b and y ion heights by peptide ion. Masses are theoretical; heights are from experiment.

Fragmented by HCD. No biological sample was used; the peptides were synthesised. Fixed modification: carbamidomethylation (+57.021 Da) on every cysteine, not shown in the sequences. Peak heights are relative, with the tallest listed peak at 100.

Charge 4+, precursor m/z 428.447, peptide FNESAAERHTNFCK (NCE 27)
147.113 8 y1
227.610 1 y3(2+)
262.119 16 b2
307.143 11 y2
321.492 2 y7(3+)
335.155 4 y5(2+)
388.186 6 y9(3+)
391.161 1 b3
403.684 2 y6(2+)
411.865 12 y10(3+)
440.875 24 y11(3+)
454.212 9 y3
481.735 12 y7(2+)
483.889 13 y12(3+)
521.739 1 b9(2+)
521.904 20 y13(3+)
546.256 17 y8(2+)
568.255 10 y4
572.263 2 b10(2+)
581.775 46 y9(2+)
617.293 63 y10(2+)
620.267 1 b6
629.284 3 b11(2+)
660.809 100 y11(2+)
669.302 9 y5
725.331 13 y12(2+)
806.361 1 y6
905.411 1 b8
962.463 1 y7

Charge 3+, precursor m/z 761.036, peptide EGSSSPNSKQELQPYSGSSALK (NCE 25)
147.113 1 y1
187.071 1 b2
260.197 1 y2
274.103 3 b3
331.234 1 y3
361.135 1 b4
406.711 1 y8(2+)
418.266 1 y4
437.699 1 b9(2+)
448.167 4 b5
455.237 34 y9(2+)
501.728 1 b10(2+)
505.298 1 y5
519.267 2 y10(2+)
562.320 5 y6
566.249 8 b11(2+)
575.809 1 y11(2+)
622.791 7 b12(2+)
649.352 11 y7
659.263 1 b7
686.821 11 b13(2+)
704.359 1 y13(2+)
735.347 1 b14(2+)
746.295 1 b8
768.407 1 y14(2+)
811.923 1 y15(2+)
812.415 7 y8
816.879 1 b15(2+)
868.944 1 y16(2+)
874.390 1 b9
909.468 100 y9
917.471 23 y17(2+)
960.987 5 y18(2+)
1002.449 2 b10
1004.503 3 y19(2+)
1037.526 8 y10
1048.019 2 y20(2+)
1076.529 1 y21(2+)
1131.491 5 b11
1150.610 2 y11
1244.575 6 b12
1279.653 1 y12
1372.634 7 b13
1407.711 1 y13

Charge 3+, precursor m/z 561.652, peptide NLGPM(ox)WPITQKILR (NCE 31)
175.119 9 y1
228.134 45 b2
265.195 1 y4(2+)
285.156 9 b3
288.203 5 y2
379.748 8 y6(2+)
401.287 13 y3
436.290 1 y7(2+)
484.816 39 y8(2+)
529.382 10 y4
577.856 39 y9(2+)
651.374 18 y10(2+)
657.441 11 y5
699.900 42 y11(2+)
715.323 1 b6
728.411 93 y12(2+)
758.488 27 y6
784.953 1 y13(2+)
871.572 9 y7
925.460 1 b8
968.625 100 y8
1154.704 24 y9
1301.740 1 y10